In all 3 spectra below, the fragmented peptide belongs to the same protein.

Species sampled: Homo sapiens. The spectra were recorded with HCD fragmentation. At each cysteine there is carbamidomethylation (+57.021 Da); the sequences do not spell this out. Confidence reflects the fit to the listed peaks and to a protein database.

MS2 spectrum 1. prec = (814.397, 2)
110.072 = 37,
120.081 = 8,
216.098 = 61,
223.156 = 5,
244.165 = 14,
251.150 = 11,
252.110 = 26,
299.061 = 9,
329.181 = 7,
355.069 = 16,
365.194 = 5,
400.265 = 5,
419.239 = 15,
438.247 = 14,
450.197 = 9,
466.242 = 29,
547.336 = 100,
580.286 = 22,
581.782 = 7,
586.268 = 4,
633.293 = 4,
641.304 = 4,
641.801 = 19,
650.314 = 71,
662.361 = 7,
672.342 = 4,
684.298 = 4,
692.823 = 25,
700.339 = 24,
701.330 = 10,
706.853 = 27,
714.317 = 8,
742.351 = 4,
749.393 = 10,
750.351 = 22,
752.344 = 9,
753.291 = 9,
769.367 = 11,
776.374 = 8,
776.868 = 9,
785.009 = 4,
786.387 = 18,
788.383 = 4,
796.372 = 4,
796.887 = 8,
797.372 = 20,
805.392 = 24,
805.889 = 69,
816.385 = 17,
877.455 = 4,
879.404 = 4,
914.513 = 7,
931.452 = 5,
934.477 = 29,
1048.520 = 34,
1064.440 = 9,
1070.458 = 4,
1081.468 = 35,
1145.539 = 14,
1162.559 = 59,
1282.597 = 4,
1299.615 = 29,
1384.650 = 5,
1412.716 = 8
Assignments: 244.165 y2, 400.265 y3, 547.336 y4, 662.361 y5, 749.393 y6, 877.455 y7, 934.477 y8, 1048.520 y9, 1162.559 y10, 581.782 y10^2, 1299.615 y11, 650.314 y11^2, 1412.716 y12, 706.853 y12^2, 216.098 b2, 329.181 b3, 466.242 b4, 580.286 b5, 879.404 b8, 1081.468 b10, 1384.650 b12, 692.823 b12^2, 1145.539 y10-NH3, 1282.597 y11-NH3, 641.304 y11-H2O^2, 641.801 y11-NH3^2, 1064.440 b10-NH3, 438.247 a4, 805.392 parent-H2O^2, 805.889 parent-NH3^2, 223.156 IH-CO internal, 251.150 IH internal, 252.110 HN internal, 365.194 IHN internal, 110.072 Imm-H, 120.081 Imm-F
Candidate peptides:
1) SQIHNNGQSDFRPK	99%

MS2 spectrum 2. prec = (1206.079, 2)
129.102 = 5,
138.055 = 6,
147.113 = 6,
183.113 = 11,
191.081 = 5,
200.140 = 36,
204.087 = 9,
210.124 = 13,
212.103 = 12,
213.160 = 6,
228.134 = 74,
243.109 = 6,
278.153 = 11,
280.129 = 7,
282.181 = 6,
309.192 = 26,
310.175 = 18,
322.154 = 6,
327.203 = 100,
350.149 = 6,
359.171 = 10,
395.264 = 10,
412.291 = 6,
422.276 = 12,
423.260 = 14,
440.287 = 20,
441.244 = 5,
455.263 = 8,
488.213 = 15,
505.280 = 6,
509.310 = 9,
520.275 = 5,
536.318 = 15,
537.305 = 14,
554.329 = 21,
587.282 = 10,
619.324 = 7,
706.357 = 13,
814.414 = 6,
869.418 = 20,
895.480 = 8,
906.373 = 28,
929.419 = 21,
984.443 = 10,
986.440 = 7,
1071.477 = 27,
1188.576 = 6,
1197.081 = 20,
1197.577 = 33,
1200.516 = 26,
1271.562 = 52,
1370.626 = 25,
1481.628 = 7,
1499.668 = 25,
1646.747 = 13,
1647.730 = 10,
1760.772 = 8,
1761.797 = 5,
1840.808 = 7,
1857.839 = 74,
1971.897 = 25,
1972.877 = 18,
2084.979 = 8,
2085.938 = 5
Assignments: 147.113 y1, 278.153 y2, 505.280 y4, 619.324 y5, 706.357 y6, 869.418 y7, 984.443 y8, 1071.477 y9, 1200.516 y10, 1271.562 y11, 1370.626 y12, 1499.668 y13, 1646.747 y14, 1760.772 y15, 1857.839 y16, 929.419 y16^2, 986.440 y17^2, 228.134 b2, 327.203 b3, 440.287 b4, 554.329 b5, 129.102 y1-H2O, 1840.808 y16-NH3, 210.124 b2-H2O, 309.192 b3-H2O, 310.175 b3-NH3, 422.276 b4-H2O, 423.260 b4-NH3, 536.318 b5-H2O, 537.305 b5-NH3, 200.140 a2, 412.291 a4, 1197.081 parent-H2O^2, 1197.577 parent-NH3^2, 212.103 NP internal, 213.160 VI internal, 359.171 PNF internal, 488.213 PNFE internal, 587.282 PNFEV internal
Candidate peptides:
1) QVVINPNFEVAESDYSNNIMK	99%

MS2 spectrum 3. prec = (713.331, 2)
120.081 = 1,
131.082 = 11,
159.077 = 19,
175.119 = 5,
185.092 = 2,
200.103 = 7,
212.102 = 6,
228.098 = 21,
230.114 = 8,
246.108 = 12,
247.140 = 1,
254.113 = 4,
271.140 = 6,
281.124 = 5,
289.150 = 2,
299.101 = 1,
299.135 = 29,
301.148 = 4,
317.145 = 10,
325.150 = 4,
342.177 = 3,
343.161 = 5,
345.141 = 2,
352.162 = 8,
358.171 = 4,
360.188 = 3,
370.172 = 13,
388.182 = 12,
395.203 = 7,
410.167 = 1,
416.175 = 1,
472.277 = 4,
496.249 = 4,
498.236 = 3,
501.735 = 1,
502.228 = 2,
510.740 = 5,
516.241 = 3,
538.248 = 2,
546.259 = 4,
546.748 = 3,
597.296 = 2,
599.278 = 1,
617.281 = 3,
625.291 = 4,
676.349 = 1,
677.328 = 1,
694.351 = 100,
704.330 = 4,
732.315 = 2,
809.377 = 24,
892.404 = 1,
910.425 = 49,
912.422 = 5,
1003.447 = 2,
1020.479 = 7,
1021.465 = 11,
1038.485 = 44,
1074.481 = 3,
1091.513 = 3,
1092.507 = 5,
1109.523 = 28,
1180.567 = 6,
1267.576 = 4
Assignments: 175.119 y1, 395.203 y3, 496.249 y4, 597.296 y5, 694.351 y6, 809.377 y7, 910.425 y8, 1038.485 y9, 1109.523 y10, 1180.567 y11, 159.077 b2, 246.108 b3, 317.145 b4, 388.182 b5, 516.241 b6, 732.315 b8, 677.328 y6-NH3, 1020.479 y9-H2O, 1021.465 y9-NH3, 510.740 y9-H2O^2, 1091.513 y10-H2O, 546.259 y10-H2O^2, 546.748 y10-NH3^2, 625.291 y12-H2O^2, 228.098 b3-H2O, 299.135 b4-H2O, 370.172 b5-H2O, 599.278 b7-H2O, 131.082 a2, 289.150 a4, 360.188 a5, 704.330 parent-H2O^2, 200.103 AQ internal, 212.102 QT-H2O internal, 230.114 QT internal, 271.140 AAQ internal, 301.148 AQT internal, 345.141 QTD internal, 358.171 SAAQ internal, 416.175 AQTD internal
Candidate peptides:
1) SASAAQTDPTTGYR	99%

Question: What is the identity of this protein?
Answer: Lysyl oxidase homolog 2 (LOXL2, Q9Y4K0).

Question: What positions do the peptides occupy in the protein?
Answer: SASAAQTDPTTGYR (581-594), SQIHNNGQSDFRPK (601-614), QVVINPNFEVAESDYSNNIMK (711-731).

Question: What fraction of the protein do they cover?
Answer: They cover 49 of 774 residues (6%).